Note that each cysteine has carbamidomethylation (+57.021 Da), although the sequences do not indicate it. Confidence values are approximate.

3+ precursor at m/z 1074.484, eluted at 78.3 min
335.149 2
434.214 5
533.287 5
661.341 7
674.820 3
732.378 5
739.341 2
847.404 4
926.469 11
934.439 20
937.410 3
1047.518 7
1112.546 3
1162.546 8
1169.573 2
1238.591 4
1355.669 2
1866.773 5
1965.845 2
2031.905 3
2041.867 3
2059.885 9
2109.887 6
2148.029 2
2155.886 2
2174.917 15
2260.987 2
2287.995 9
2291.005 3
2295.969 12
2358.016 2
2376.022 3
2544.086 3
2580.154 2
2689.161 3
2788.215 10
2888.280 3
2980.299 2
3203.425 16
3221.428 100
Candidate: LEVYHNAVWGSVCDDQWDISDAQVVCR (confidence 0.99)
Modifications: only the fixed ones; Molecular formula: C139H205N39O46S2; Monoisotopic mass: 3220.4342 Da; Share of listed intensity explained: 89%; Bonds covered: 15 of 26; Residues whose order the peaks leave open: L1-V8, C13-Q16, C26-R27
Peak annotations: prec at 3221.43; y8 at 934.44; b18 at 2174.92; y19 at 2295.97; b8 at 926.47; b24 at 2788.22; b19 at 2288.00; b17 at 2059.89; y10 at 1162.55; y5 at 661.34; y9 at 1047.52; y18 at 2109.89; y3 at 434.21; y4 at 533.29; y15 at 1866.77; y6 at 732.38; y7 at 847.40; b11-H2O at 1238.59; b17-H2O at 2041.87; b23 at 2689.16; a17 at 2031.91; y11^2+ at 674.82; b22-NH3 at 2544.09; b16^2+ at 937.41; b9 at 1112.55; b10 at 1169.57; b12 at 1355.67; b6-NH3 at 739.34; y2 at 335.15; b20-NH3 at 2358.02; y16 at 1965.85

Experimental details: Cleavage enzyme: trypsin. Instrument used: timsTOF Pro.